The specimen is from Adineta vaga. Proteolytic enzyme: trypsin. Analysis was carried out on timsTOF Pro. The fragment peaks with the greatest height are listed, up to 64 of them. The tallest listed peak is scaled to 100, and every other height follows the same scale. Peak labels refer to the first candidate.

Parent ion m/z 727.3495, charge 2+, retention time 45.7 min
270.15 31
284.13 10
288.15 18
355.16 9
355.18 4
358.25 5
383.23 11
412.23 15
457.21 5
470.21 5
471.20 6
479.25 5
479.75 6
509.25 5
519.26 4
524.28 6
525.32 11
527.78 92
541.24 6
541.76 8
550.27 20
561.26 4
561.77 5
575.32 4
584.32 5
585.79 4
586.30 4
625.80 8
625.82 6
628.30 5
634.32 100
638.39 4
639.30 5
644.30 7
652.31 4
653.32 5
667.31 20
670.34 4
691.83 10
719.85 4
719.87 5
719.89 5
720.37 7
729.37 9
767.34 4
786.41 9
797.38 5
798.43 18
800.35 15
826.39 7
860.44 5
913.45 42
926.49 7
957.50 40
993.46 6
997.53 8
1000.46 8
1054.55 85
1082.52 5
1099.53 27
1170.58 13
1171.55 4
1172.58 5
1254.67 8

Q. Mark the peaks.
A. b3 (284.13) | b4 (355.16) | internal-PAW (355.18) | y3 (412.23) | internal-DPAW (470.21) | y4 (525.32) | b5 (541.24) | y8-NH3 2+ (541.76) | y8 2+ (550.27) | y9 2+ (585.79) | y10-NH3 2+ (625.80) | y10 2+ (634.32) | y5 (638.39) | y11 2+ (691.83) | y6 (798.43) | y7 (913.45) | y8-NH3 (1082.52) | y8 (1099.53) | y9 (1170.58)

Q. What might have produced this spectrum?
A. ADPAWDC[Carbamidomethyl]IIHQK 99%

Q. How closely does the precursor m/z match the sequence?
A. m/z (calc) = 727.3483; error = +1.7 ppm.

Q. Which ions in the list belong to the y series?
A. y3, y4, y5, y6, y7, y8, y9, y10 and y11.

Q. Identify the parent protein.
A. Exocyst complex component 2 (XAT740_LOCUS2475, A0A813S6R1, Adineta ricciae), residues 424 to 435 (shared; other genes: 10).